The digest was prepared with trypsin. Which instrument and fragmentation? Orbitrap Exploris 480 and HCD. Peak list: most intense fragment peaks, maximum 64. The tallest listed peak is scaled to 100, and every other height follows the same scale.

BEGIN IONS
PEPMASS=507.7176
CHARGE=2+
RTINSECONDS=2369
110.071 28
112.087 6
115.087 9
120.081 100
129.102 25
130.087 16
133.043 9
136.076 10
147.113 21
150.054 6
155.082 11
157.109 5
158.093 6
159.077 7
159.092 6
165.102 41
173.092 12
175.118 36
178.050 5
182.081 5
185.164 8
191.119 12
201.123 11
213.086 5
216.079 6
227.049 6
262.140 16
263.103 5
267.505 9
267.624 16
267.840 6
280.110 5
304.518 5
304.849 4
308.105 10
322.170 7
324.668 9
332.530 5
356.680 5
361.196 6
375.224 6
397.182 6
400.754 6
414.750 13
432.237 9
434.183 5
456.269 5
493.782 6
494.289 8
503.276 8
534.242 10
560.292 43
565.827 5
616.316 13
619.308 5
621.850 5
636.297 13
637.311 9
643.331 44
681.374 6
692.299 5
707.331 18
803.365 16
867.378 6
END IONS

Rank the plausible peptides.
FC[Carbamidomethyl]M[Oxidation]GAAWR, secure

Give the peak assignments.
imm. R-NH3 (112.087) | imm. F (120.081) | imm. C(cam) (133.043) | y1-H2O (157.109) | y1-NH3 (158.093) | imm. W (159.092) | y1 (175.118) | a2 (280.110) | b2 (308.105) | y2 (361.196) | y3 (432.237) | y7²⁺ (434.183) | y4 (503.276) | y5 (560.292) | y6-CH4SO (643.331) | y6 (707.331) | y7-CH4SO (803.365)

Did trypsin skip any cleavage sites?
Count: 0.

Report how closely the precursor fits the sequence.
The m/z should be 507.7178 in theory, so the error is -0.5 ppm.